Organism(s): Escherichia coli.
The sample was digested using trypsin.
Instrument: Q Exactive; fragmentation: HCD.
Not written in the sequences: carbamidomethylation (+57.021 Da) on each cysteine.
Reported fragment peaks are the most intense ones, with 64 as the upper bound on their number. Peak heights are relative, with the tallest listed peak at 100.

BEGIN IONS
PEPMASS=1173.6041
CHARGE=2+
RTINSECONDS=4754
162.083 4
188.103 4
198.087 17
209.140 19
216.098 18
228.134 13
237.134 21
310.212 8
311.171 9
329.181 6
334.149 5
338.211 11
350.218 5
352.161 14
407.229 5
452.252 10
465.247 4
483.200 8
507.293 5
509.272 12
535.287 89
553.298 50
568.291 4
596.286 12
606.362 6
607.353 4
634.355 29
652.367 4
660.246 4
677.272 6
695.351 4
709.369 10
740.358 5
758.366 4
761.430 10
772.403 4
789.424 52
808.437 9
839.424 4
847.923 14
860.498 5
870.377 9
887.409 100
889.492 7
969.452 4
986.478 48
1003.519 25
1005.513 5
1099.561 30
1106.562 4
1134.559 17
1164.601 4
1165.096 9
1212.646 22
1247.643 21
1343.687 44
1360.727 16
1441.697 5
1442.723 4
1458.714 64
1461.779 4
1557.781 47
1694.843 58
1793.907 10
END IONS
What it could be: {"(pyro)-QLINTVHVDMLIVPLRDEEE": "firm, 99%"}
Mods: cyclisation to pyroglutamate on the N-terminus
Molecular formula: C103H168N26O34S
Cleavages seen: 12 of 19
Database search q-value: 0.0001
Source protein: Universal stress protein A (uspA, P0AED2)
Observed mass: 2345.194 Da
Order taken from the database: Q1-I3, P14-L15, R16-E20
Ions assigned: 677.272 y5, 887.409 y7, 986.478 y8, 1099.561 y9, 1212.646 y10, 1343.687 y11, 1458.714 y12, 1557.781 y13, 1694.843 y14, 847.923 y14²⁺, 1793.907 y15, 338.211 b3, 452.252 b4, 553.298 b5, 652.367 b6, 789.424 b7, 1003.519 b9, 1134.559 b10, 1247.643 b11, 1360.727 b12, 660.246 y5-NH3, 870.377 y7-NH3, 969.452 y8-NH3, 1441.697 y12-NH3, 535.287 b5-H2O, 634.355 b6-H2O, 772.403 b7-NH3, 310.212 a3, 761.430 a7, 1106.562 a10, 1164.601 precursor-H2O²⁺, 1165.096 precursor-NH3²⁺, 188.103 internal-NT-CO, 198.087 internal-NT-H2O, 209.140 internal-VH-CO, 216.098 internal-NT, 228.134 internal-IN, 237.134 internal-VH, 311.171 internal-INT-H2O, 329.181 internal-INT, 352.161 internal-HVD, 483.200 internal-HVDM, 740.358 internal-PLRDEE